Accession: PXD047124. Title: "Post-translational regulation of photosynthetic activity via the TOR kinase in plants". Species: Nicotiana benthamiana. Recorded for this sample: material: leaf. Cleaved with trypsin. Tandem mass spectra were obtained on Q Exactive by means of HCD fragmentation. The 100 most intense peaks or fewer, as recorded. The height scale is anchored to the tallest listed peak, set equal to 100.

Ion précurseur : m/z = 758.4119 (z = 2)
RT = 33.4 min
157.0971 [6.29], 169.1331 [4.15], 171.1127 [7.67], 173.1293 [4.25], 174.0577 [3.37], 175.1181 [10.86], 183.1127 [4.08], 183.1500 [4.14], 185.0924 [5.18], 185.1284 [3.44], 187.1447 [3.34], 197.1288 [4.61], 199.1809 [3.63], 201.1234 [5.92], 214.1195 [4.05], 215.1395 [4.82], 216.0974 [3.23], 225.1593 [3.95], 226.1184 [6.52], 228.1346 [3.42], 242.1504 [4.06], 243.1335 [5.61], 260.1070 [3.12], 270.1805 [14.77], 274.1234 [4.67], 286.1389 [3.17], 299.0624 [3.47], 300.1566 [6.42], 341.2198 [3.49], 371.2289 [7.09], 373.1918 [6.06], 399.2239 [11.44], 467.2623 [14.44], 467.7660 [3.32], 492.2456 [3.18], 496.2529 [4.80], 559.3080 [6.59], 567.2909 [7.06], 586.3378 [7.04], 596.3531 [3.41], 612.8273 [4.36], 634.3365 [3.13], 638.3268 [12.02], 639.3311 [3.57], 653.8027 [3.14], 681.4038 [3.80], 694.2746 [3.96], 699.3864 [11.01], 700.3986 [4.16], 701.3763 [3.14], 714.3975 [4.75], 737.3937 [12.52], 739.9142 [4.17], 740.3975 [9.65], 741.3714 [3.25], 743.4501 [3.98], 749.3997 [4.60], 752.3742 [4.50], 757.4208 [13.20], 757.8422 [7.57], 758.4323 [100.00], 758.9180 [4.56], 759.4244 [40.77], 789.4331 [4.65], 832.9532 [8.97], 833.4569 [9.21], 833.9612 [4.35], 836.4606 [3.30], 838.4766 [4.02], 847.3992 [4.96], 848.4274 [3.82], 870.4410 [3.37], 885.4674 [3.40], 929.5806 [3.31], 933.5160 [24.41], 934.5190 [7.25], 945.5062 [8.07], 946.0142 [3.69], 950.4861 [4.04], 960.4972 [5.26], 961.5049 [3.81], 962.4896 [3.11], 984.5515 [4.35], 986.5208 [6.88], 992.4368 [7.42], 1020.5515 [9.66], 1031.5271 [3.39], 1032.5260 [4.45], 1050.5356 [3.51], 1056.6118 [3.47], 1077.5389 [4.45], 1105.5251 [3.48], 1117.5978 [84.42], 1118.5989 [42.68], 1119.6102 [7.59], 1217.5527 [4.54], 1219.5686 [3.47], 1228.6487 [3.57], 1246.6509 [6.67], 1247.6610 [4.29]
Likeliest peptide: VGIEPSPVVAAFSSR 0.99
Modified residues: none; Calculated monoisotopic mass: 1514.8093 Da; Intensity explained: 45%; Cleavages seen: 11 of 14; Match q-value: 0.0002; Observed mass: 1514.809 Da; Residues the ladder does not order: V1-G2, F12-S14
Fragment annotation:
y11 1117.5978
y11+i 1118.5989
y9 933.5160
b3 270.1805
y9^2 467.2623
y7 737.3937
y6 638.3268
b4 399.2239
y1 175.1181
y10 1020.5515
int GI 171.1127
y11+2i 1119.6102
y9+i 934.5190
a4 371.2289
y5 567.2909
y12 1246.6509
y11^2 559.3080
int GIE 300.1566
b2 157.0971
int IE 243.1335
int PS 185.0924
int IE-28 215.1395
y4 496.2529
int PV 197.1288
precursor-18^2 749.3997
y12+i 1247.6610
int PV-28 169.1331
int VAA 242.1504
y12-18 1228.6487
y6+i 639.3311
int VVAA 341.2198
y9^2+i 467.7660
y8 836.4606